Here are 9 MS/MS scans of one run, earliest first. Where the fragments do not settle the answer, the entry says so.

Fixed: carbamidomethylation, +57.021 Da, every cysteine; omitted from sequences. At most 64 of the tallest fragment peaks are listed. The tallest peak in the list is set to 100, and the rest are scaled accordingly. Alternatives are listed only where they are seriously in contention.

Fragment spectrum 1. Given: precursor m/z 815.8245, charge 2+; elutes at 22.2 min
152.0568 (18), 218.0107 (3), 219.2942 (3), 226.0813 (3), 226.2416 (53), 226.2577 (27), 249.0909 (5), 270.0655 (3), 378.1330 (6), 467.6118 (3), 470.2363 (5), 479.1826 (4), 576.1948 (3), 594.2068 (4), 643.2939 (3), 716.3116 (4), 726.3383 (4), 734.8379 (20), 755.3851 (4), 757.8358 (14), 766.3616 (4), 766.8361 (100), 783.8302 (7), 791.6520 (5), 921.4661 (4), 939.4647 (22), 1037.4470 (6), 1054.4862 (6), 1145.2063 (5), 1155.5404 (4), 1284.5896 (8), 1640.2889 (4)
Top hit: TM[+15.9949]ETDPSSHSS[+79.9663]LSR
Confidence: 25%
Alternatives: TM[+15.9949]ETDPSSHS[+79.9663]SLSR (prob. 20%); TM[+15.9949]ETDPSSHSSLS[+79.9663]R (prob. 20%); TM[+15.9949]ETDPSS[+79.9663]HSSLSR (prob. 20%)
Interpreted peaks for the leading candidate:
152.0568 18 unassigned
218.0107 3 unassigned
219.2942 3 unassigned
226.0813 3 unassigned
226.2416 53 unassigned
226.2577 27 unassigned
249.0909 5 b2+
270.0655 3 unassigned
378.1330 6 b3+
467.6118 3 unassigned
470.2363 5 y9-H3PO4++
479.1826 4 b4+
576.1948 3 b5-H2O+
594.2068 4 b5+
643.2939 3 unassigned
716.3116 4 y13-H3PO4++
726.3383 4 unassigned
734.8379 20 unassigned
755.3851 4 y7-H3PO4+
757.8358 14 unassigned
766.3616 4 unassigned
766.8361 100 prec-H3PO4++
783.8302 7 prec-CH4SO++
791.6520 5 unassigned
921.4661 4 unassigned
939.4647 22 y9-H3PO4+
1037.4470 6 y9+
1054.4862 6 y10-H3PO4+
1145.2063 5 unassigned
1155.5404 4 y11-H3PO4+
1284.5896 8 y12-H3PO4+
1640.2889 4 unassigned

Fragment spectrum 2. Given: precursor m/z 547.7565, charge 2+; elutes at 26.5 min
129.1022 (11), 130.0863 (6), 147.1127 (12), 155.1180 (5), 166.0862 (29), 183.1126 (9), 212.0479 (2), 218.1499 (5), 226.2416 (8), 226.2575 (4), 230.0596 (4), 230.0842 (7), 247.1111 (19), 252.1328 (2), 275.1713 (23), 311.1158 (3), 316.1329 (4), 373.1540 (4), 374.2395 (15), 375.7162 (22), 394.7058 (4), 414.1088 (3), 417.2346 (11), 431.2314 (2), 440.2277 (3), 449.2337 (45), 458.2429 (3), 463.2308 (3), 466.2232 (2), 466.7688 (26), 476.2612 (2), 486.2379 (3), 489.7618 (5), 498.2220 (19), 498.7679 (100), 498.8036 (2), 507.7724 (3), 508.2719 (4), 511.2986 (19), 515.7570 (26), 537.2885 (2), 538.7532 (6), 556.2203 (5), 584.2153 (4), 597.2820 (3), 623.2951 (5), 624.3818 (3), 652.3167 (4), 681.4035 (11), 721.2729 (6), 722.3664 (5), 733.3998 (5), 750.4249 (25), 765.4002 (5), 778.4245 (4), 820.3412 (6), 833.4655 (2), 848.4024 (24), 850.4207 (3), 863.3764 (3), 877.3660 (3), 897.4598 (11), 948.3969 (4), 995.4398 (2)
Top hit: VM[+15.9949]S[+79.9663]GIHVGAK
Confidence: 99%
Interpreted peaks:
129.1022 11 y1-H2O+
130.0863 6 y1-NH3+
147.1127 12 y1+
155.1180 5 unassigned
166.0862 29 unassigned
183.1126 9 b2-CH4SO+
212.0479 2 unassigned
218.1499 5 y2+
226.2416 8 unassigned
226.2575 4 unassigned
230.0596 4 unassigned
230.0842 7 unassigned
247.1111 19 b2+
252.1328 2 unassigned
275.1713 23 y3+
311.1158 3 unassigned
316.1329 4 b3-H3PO4+
373.1540 4 b4-H3PO4+
374.2395 15 y4+
375.7162 22 y8-H3PO4++
394.7058 4 unassigned
414.1088 3 b3+
417.2346 11 unassigned
431.2314 2 unassigned
440.2277 3 unassigned
449.2337 45 y9-H3PO4++
458.2429 3 unassigned
463.2308 3 unassigned
466.2232 2 y9-CH4SO++
466.7688 26 unassigned
476.2612 2 unassigned
486.2379 3 b5-H3PO4+
489.7618 5 unassigned
498.2220 19 y9++
498.7679 100 prec-H3PO4++
498.8036 2 unassigned
507.7724 3 unassigned
508.2719 4 unassigned
511.2986 19 y5+
515.7570 26 prec-CH4SO++
537.2885 2 unassigned
538.7532 6 prec-H2O++
556.2203 5 a5+
584.2153 4 b5+
597.2820 3 unassigned
623.2951 5 b6-H3PO4+
624.3818 3 y6+
652.3167 4 unassigned
681.4035 11 y7+
721.2729 6 b6+
722.3664 5 b7-H3PO4+
733.3998 5 unassigned
750.4249 25 y8-H3PO4+
765.4002 5 unassigned
778.4245 4 unassigned
820.3412 6 b7+
833.4655 2 unassigned
848.4024 24 y8+
850.4207 3 b9-H3PO4+
863.3764 3 unassigned
877.3660 3 b8+
897.4598 11 y9-H3PO4+
948.3969 4 b9+
995.4398 2 y9+

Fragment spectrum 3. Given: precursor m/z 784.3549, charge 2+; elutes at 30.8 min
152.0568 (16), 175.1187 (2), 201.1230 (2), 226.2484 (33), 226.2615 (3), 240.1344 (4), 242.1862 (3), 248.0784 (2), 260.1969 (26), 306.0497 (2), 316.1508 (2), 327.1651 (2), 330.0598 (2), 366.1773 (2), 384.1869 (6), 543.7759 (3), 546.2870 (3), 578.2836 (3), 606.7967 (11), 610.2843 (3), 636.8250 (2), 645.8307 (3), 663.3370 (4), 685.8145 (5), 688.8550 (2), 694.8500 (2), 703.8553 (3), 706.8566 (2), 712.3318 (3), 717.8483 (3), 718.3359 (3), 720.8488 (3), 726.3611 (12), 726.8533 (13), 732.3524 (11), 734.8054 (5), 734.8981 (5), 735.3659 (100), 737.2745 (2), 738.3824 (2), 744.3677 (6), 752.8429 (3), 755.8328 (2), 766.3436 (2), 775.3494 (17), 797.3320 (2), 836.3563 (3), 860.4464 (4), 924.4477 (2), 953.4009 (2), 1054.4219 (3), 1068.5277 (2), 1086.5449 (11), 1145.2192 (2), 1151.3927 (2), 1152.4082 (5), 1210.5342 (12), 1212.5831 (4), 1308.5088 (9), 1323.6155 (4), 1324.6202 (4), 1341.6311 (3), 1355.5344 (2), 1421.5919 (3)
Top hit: GSLGS[+79.9663]PEKGENGDLK
Confidence: 99%
Interpreted peaks:
152.0568 16 unassigned
175.1187 2 unassigned
201.1230 2 internal-SL
226.2484 33 unassigned
226.2615 3 unassigned
240.1344 4 b3-H2O+
242.1862 3 y2-H2O+
248.0784 2 unassigned
260.1969 26 y2+
306.0497 2 unassigned
316.1508 2 unassigned
327.1651 2 unassigned
330.0598 2 unassigned
366.1773 2 unassigned
384.1869 6 b5-H3PO4+
543.7759 3 y10++
546.2870 3 y5+
578.2836 3 y11-H3PO4++
606.7967 11 y12-H3PO4++
610.2843 3 b7-H3PO4+
636.8250 2 unassigned
645.8307 3 unassigned
663.3370 4 y13-H3PO4++
685.8145 5 unassigned
688.8550 2 unassigned
694.8500 2 unassigned
703.8553 3 unassigned
706.8566 2 y14-H3PO4++
712.3318 3 y13++
717.8483 3 unassigned
718.3359 3 unassigned
720.8488 3 unassigned
726.3611 12 unassigned
726.8533 13 unassigned
732.3524 11 y7+
734.8054 5 unassigned
734.8981 5 unassigned
735.3659 100 prec-H3PO4++
737.2745 2 unassigned
738.3824 2 b8-H3PO4+
744.3677 6 unassigned
752.8429 3 unassigned
755.8328 2 unassigned
766.3436 2 unassigned
775.3494 17 prec-H2O++
797.3320 2 unassigned
836.3563 3 b8+
860.4464 4 y8+
924.4477 2 b10-H3PO4+
953.4009 2 unassigned
1054.4219 3 unassigned
1068.5277 2 y10-H2O+
1086.5449 11 y10+
1145.2192 2 unassigned
1151.3927 2 unassigned
1152.4082 5 unassigned
1210.5342 12 b13-H3PO4+
1212.5831 4 y12-H3PO4+
1308.5088 9 b13+
1323.6155 4 b14-H3PO4+
1324.6202 4 b14-H3PO4+ 13C
1341.6311 3 unassigned
1355.5344 2 unassigned
1421.5919 3 b14+

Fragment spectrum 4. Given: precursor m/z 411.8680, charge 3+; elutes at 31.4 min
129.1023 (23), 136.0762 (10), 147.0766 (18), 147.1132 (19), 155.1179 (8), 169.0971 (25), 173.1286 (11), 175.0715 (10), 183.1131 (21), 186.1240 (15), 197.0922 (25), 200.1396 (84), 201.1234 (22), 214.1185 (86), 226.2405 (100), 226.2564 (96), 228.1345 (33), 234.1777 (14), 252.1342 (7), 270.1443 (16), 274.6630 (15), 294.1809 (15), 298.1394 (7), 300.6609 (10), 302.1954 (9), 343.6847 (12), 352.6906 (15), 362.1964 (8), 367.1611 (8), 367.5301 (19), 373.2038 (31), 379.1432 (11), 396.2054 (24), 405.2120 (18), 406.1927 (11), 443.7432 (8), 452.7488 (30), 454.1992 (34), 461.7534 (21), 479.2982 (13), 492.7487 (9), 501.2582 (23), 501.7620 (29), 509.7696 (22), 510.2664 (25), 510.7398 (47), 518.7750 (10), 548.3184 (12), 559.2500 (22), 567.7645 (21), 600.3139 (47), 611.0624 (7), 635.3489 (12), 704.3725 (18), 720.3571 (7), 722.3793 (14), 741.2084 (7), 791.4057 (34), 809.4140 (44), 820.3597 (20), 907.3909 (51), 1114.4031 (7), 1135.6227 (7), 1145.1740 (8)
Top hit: VNLSSSS[+79.9663]GKFK
Confidence: 95%
Interpreted peaks:
129.1023 23 y1-H2O+
136.0762 10 unassigned
147.0766 18 unassigned
147.1132 19 y1+
155.1179 8 unassigned
169.0971 25 unassigned
173.1286 11 unassigned
175.0715 10 unassigned
183.1131 21 unassigned
186.1240 15 a2+
197.0922 25 b2-NH3+
200.1396 84 unassigned
201.1234 22 unassigned
214.1185 86 b2+
226.2405 100 unassigned
226.2564 96 unassigned
228.1345 33 unassigned
234.1777 14 unassigned
252.1342 7 unassigned
270.1443 16 unassigned
274.6630 15 y5-H3PO4++
294.1809 15 y2+
298.1394 7 unassigned
300.6609 10 unassigned
302.1954 9 unassigned
343.6847 12 unassigned
352.6906 15 unassigned
362.1964 8 unassigned
367.1611 8 y6++
367.5301 19 unassigned
373.2038 31 unassigned
379.1432 11 unassigned
396.2054 24 unassigned
405.2120 18 y8-H3PO4++
406.1927 11 prec-NH3+++
443.7432 8 unassigned
452.7488 30 unassigned
454.1992 34 y8++
461.7534 21 y9-H3PO4++
479.2982 13 y4+
492.7487 9 unassigned
501.2582 23 b5+
501.7620 29 unassigned
509.7696 22 unassigned
510.2664 25 unassigned
510.7398 47 y9++
518.7750 10 y10-H3PO4++
548.3184 12 y5-H3PO4+
559.2500 22 y10-NH3++
567.7645 21 y10++
600.3139 47 unassigned
611.0624 7 unassigned
635.3489 12 y6-H3PO4+
704.3725 18 unassigned
720.3571 7 unassigned
722.3793 14 y7-H3PO4+
741.2084 7 unassigned
791.4057 34 unassigned
809.4140 44 y8-H3PO4+
820.3597 20 y7+
907.3909 51 y8+
1114.4031 7 unassigned
1135.6227 7 unassigned
1145.1740 8 unassigned

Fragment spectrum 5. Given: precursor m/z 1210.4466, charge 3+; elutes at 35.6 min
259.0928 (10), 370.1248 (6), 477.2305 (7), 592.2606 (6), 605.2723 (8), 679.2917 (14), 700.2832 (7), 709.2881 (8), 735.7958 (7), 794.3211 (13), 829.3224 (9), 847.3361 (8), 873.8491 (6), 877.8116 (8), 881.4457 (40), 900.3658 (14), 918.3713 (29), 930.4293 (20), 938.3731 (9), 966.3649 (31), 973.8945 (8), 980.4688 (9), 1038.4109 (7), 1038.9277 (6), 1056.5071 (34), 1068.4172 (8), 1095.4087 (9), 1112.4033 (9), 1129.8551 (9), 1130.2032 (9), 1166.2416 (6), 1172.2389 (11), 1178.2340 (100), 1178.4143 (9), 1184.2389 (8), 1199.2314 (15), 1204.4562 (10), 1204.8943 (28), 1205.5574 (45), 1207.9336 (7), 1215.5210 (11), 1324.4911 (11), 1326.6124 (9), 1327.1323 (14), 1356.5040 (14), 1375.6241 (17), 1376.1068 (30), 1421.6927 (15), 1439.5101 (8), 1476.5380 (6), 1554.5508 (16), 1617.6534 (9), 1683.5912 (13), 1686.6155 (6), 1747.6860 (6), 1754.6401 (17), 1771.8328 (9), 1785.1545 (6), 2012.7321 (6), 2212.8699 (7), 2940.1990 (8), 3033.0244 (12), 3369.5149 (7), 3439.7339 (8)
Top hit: EEEESKDAPAESDAEEEAEDDDNEGDDSDNESK
Confidence: 99%
Interpreted peaks:
259.0928 10 b2+
370.1248 6 b3-H2O+
477.2305 7 y4+
592.2606 6 y5+
605.2723 8 unassigned
679.2917 14 y6+
700.2832 7 b13-H2O++
709.2881 8 b13++
735.7958 7 b14-H2O++
794.3211 13 y7+
829.3224 9 b7-H2O+
847.3361 8 b7+
873.8491 6 b16++
877.8116 8 y16++
881.4457 40 unassigned
900.3658 14 b8-H2O+
918.3713 29 b8+
930.4293 20 unassigned
938.3731 9 b17++
966.3649 31 y9+
973.8945 8 b18++
980.4688 9 unassigned
1038.4109 7 b19++
1038.9277 6 unassigned
1056.5071 34 unassigned
1068.4172 8 unassigned
1095.4087 9 y10+
1112.4033 9 unassigned
1129.8551 9 unassigned
1130.2032 9 unassigned
1166.2416 6 unassigned
1172.2389 11 unassigned
1178.2340 100 unassigned
1178.4143 9 unassigned
1184.2389 8 unassigned
1199.2314 15 unassigned
1204.4562 10 prec-H2O+++
1204.8943 28 unassigned
1205.5574 45 unassigned
1207.9336 7 y22++
1215.5210 11 b11+
1324.4911 11 y12+
1326.6124 9 unassigned
1327.1323 14 unassigned
1356.5040 14 y25++
1375.6241 17 unassigned
1376.1068 30 unassigned
1421.6927 15 unassigned
1439.5101 8 y13+
1476.5380 6 unassigned
1554.5508 16 y14+
1617.6534 9 b15+
1683.5912 13 y15+
1686.6155 6 unassigned
1747.6860 6 unassigned
1754.6401 17 y16+
1771.8328 9 unassigned
1785.1545 6 unassigned
2012.7321 6 y18+
2212.8699 7 unassigned
2940.1990 8 unassigned
3033.0244 12 unassigned
3369.5149 7 unassigned
3439.7339 8 unassigned

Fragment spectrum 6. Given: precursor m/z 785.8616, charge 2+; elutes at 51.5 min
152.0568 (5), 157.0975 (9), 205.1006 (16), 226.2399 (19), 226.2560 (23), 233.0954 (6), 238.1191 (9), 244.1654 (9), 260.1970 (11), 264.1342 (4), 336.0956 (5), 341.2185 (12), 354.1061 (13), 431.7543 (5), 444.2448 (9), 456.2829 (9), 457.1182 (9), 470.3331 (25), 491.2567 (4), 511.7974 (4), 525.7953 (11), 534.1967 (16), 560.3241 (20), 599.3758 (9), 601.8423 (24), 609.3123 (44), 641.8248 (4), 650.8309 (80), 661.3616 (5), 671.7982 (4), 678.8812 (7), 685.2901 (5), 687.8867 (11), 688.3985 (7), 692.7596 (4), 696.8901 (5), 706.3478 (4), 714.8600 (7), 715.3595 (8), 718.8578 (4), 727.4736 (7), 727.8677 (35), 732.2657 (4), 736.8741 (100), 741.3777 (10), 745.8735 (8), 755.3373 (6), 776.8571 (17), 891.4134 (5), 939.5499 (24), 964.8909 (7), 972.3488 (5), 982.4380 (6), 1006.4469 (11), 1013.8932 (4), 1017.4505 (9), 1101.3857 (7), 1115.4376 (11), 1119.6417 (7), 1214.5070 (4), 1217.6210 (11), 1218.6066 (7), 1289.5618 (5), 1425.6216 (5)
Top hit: ATT[+79.9663]PT[+79.9663]PDKEPLLK
Confidence: 98%
Interpreted peaks:
152.0568 5 unassigned
157.0975 9 unassigned
205.1006 16 unassigned
226.2399 19 unassigned
226.2560 23 unassigned
233.0954 6 unassigned
238.1191 9 unassigned
244.1654 9 unassigned
260.1970 11 y2+
264.1342 4 unassigned
336.0956 5 b3-H2O+
341.2185 12 unassigned
354.1061 13 b3+
431.7543 5 unassigned
444.2448 9 unassigned
456.2829 9 unassigned
457.1182 9 unassigned
470.3331 25 y4+
491.2567 4 unassigned
511.7974 4 y9-H3PO4++
525.7953 11 unassigned
534.1967 16 b5-H3PO4+
560.3241 20 y10-H3PO4++
599.3758 9 y5+
601.8423 24 unassigned
609.3123 44 y10++
641.8248 4 unassigned
650.8309 80 y11-H3PO4++
661.3616 5 unassigned
671.7982 4 unassigned
678.8812 7 unassigned
685.2901 5 unassigned
687.8867 11 unassigned
688.3985 7 unassigned
692.7596 4 unassigned
696.8901 5 unassigned
706.3478 4 unassigned
714.8600 7 unassigned
715.3595 8 unassigned
718.8578 4 unassigned
727.4736 7 y6+
727.8677 35 unassigned
732.2657 4 unassigned
736.8741 100 prec-H3PO4++
741.3777 10 unassigned
745.8735 8 unassigned
755.3373 6 unassigned
776.8571 17 prec-H2O++
891.4134 5 unassigned
939.5499 24 y8+
964.8909 7 unassigned
972.3488 5 b8+
982.4380 6 unassigned
1006.4469 11 unassigned
1013.8932 4 unassigned
1017.4505 9 unassigned
1101.3857 7 b9+
1115.4376 11 unassigned
1119.6417 7 y10-H3PO4+
1214.5070 4 unassigned
1217.6210 11 y10+
1218.6066 7 unassigned
1289.5618 5 unassigned
1425.6216 5 unassigned

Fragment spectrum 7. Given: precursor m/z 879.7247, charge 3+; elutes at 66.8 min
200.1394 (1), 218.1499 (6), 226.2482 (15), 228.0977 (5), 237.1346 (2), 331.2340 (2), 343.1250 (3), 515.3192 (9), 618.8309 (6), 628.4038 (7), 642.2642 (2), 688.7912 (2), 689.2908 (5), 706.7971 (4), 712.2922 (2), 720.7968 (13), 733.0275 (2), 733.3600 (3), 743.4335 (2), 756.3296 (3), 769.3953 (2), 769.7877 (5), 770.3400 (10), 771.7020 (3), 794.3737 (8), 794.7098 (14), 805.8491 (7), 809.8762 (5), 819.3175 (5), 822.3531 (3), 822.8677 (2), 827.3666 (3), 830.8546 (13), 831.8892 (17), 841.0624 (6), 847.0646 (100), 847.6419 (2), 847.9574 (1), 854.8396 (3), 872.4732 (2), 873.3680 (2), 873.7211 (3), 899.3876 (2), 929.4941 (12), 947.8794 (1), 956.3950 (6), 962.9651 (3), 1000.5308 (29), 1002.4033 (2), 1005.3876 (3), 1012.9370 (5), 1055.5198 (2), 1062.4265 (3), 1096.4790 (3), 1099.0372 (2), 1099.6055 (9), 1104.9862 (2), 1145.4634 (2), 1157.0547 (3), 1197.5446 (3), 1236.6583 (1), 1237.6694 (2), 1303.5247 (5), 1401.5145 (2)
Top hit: SAS[+79.9663]DSGKEEEATEHVAGEDLPSLAK
Confidence: 65%
Alternatives: S[+79.9663]ASDSGKEEEATEHVAGEDLPSLAK (prob. 25%)
Interpreted peaks for the leading candidate:
200.1394 1 y2-H2O+
218.1499 6 y2+
226.2482 15 unassigned
228.0977 5 b3-H3PO4+
237.1346 2 internal-HV
331.2340 2 y3+
343.1250 3 b4-H3PO4+
515.3192 9 y5+
618.8309 6 y12++
628.4038 7 y6+
642.2642 2 unassigned
688.7912 2 unassigned
689.2908 5 unassigned
706.7971 4 unassigned
712.2922 2 unassigned
720.7968 13 b14-H3PO4++
733.0275 2 unassigned
733.3600 3 unassigned
743.4335 2 y7+
756.3296 3 unassigned
769.3953 2 y15++
769.7877 5 b14++
770.3400 10 b15-H3PO4++
771.7020 3 unassigned
794.3737 8 unassigned
794.7098 14 unassigned
805.8491 7 b16-H3PO4++
809.8762 5 unassigned
819.3175 5 b15++
822.3531 3 unassigned
822.8677 2 unassigned
827.3666 3 unassigned
830.8546 13 unassigned
831.8892 17 unassigned
841.0624 6 unassigned
847.0646 100 prec-H3PO4+++
847.6419 2 unassigned
847.9574 1 unassigned
854.8396 3 b16++
872.4732 2 y8+
873.3680 2 unassigned
873.7211 3 prec-H2O+++
899.3876 2 unassigned
929.4941 12 y9+
947.8794 1 b18++
956.3950 6 b19-H3PO4++
962.9651 3 y18++
1000.5308 29 y10+
1002.4033 2 b10-H3PO4+
1005.3876 3 b19++
1012.9370 5 b20-H3PO4++
1055.5198 2 y20++
1062.4265 3 unassigned
1096.4790 3 unassigned
1099.0372 2 y21++
1099.6055 9 y11+
1104.9862 2 b22-H3PO4++
1145.4634 2 b22-NH3++
1157.0547 3 unassigned
1197.5446 3 unassigned
1236.6583 1 y12+
1237.6694 2 y12+ 13C
1303.5247 5 b13-H3PO4+
1401.5145 2 b13+

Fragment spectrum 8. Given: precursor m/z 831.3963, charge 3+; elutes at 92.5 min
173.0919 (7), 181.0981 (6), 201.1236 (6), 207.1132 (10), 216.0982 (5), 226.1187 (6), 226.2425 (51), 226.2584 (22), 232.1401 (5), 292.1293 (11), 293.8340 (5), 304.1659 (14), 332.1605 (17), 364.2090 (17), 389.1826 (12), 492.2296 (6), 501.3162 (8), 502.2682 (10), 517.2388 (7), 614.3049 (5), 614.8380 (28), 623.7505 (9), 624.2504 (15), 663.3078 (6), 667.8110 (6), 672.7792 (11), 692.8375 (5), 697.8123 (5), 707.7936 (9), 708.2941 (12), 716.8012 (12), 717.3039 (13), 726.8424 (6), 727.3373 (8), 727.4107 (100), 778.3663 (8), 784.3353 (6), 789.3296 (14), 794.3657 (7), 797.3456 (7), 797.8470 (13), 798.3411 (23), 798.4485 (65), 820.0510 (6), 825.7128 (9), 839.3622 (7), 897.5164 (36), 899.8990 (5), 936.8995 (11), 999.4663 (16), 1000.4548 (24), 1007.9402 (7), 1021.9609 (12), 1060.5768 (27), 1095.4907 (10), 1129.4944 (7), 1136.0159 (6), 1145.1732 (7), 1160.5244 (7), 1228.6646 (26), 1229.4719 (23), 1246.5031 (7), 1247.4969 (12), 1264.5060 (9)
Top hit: QDGLLHT[+79.9663]TCGTPAYVAPEVINR
Confidence: 40%
Alternatives: QDGLLHTT[+79.9663]CGTPAYVAPEVINR (prob. 30%); QDGLLHTTCGT[+79.9663]PAYVAPEVINR (prob. 15%)
Interpreted peaks for the leading candidate:
173.0919 7 unassigned
181.0981 6 unassigned
201.1236 6 unassigned
207.1132 10 unassigned
216.0982 5 a2+
226.1187 6 unassigned
226.2425 51 unassigned
226.2584 22 unassigned
232.1401 5 unassigned
292.1293 11 unassigned
293.8340 5 unassigned
304.1659 14 unassigned
332.1605 17 internal-PAY
364.2090 17 y6++
389.1826 12 unassigned
492.2296 6 unassigned
501.3162 8 y4+
502.2682 10 internal-PAYVA
517.2388 7 unassigned
614.3049 5 unassigned
614.8380 28 y11++
623.7505 9 b11-H2O++
624.2504 15 unassigned
663.3078 6 unassigned
667.8110 6 b13-H3PO4++
672.7792 11 unassigned
692.8375 5 unassigned
697.8123 5 unassigned
707.7936 9 b13-H2O++
708.2941 12 b13-NH3++
716.8012 12 b13++
717.3039 13 b13++ 13C
726.8424 6 unassigned
727.3373 8 unassigned
727.4107 100 y6+
778.3663 8 unassigned
784.3353 6 unassigned
789.3296 14 b14-H2O++
794.3657 7 unassigned
797.3456 7 unassigned
797.8470 13 unassigned
798.3411 23 unassigned
798.4485 65 y7+
820.0510 6 unassigned
825.7128 9 prec-NH3+++
839.3622 7 unassigned
897.5164 36 y8+
899.8990 5 unassigned
936.8995 11 unassigned
999.4663 16 unassigned
1000.4548 24 unassigned
1007.9402 7 unassigned
1021.9609 12 unassigned
1060.5768 27 y9+
1095.4907 10 unassigned
1129.4944 7 unassigned
1136.0159 6 unassigned
1145.1732 7 unassigned
1160.5244 7 unassigned
1228.6646 26 y11+
1229.4719 23 unassigned
1246.5031 7 b11-H2O+
1247.4969 12 unassigned
1264.5060 9 b11+

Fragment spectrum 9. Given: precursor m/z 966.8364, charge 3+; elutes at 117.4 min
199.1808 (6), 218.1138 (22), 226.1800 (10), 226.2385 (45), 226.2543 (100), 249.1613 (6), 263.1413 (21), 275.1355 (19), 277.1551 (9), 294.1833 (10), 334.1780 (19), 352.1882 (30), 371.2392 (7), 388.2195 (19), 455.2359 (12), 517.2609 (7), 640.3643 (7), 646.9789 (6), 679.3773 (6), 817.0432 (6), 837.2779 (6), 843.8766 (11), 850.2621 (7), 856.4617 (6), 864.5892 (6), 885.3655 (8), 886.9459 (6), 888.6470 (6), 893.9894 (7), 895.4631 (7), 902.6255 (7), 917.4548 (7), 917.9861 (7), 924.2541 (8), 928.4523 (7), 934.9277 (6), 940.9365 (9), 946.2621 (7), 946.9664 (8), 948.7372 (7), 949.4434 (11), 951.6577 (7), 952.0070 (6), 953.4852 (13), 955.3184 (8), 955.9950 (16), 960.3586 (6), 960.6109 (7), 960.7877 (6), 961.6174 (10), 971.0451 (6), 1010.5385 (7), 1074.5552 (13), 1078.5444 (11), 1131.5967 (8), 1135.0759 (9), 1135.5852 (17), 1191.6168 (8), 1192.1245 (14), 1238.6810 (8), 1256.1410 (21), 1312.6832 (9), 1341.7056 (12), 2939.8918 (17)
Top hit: YISPGPIQFTGPGSDSLSHTLLLELGAQ
Confidence: 90%
Interpreted peaks:
199.1808 6 unassigned
218.1138 22 y2+
226.1800 10 unassigned
226.2385 45 unassigned
226.2543 100 unassigned
249.1613 6 a2+
263.1413 21 unassigned
275.1355 19 y3+
277.1551 9 b2+
294.1833 10 unassigned
334.1780 19 unassigned
352.1882 30 unassigned
371.2392 7 unassigned
388.2195 19 y4+
455.2359 12 unassigned
517.2609 7 y5+
640.3643 7 unassigned
646.9789 6 unassigned
679.3773 6 unassigned
817.0432 6 unassigned
837.2779 6 unassigned
843.8766 11 unassigned
850.2621 7 unassigned
856.4617 6 b8+
864.5892 6 unassigned
885.3655 8 unassigned
886.9459 6 unassigned
888.6470 6 unassigned
893.9894 7 unassigned
895.4631 7 unassigned
902.6255 7 unassigned
917.4548 7 unassigned
917.9861 7 unassigned
924.2541 8 unassigned
928.4523 7 unassigned
934.9277 6 unassigned
940.9365 9 unassigned
946.2621 7 unassigned
946.9664 8 unassigned
948.7372 7 unassigned
949.4434 11 unassigned
951.6577 7 unassigned
952.0070 6 unassigned
953.4852 13 unassigned
955.3184 8 unassigned
955.9950 16 unassigned
960.3586 6 unassigned
960.6109 7 unassigned
960.7877 6 unassigned
961.6174 10 unassigned
971.0451 6 unassigned
1010.5385 7 unassigned
1074.5552 13 unassigned
1078.5444 11 b21++
1131.5967 8 unassigned
1135.0759 9 b22++
1135.5852 17 b22++ 13C
1191.6168 8 b23++
1192.1245 14 b23++ 13C
1238.6810 8 unassigned
1256.1410 21 b24++
1312.6832 9 b25++
1341.7056 12 unassigned
2939.8918 17 unassigned

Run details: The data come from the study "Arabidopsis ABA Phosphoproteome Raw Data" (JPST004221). Sample organism: Arabidopsis thaliana. Sample conditions: strain: Col-0; genotype: wild type; material: root; treatment: abscisic acid (ABA); dose: 50 µM; time: 0 min; extract: phosphopeptide enrichment (HAMMOC). Proteins were digested with trypsin. For these measurements the instrument was Q Exactive and fragmentation was done by HCD.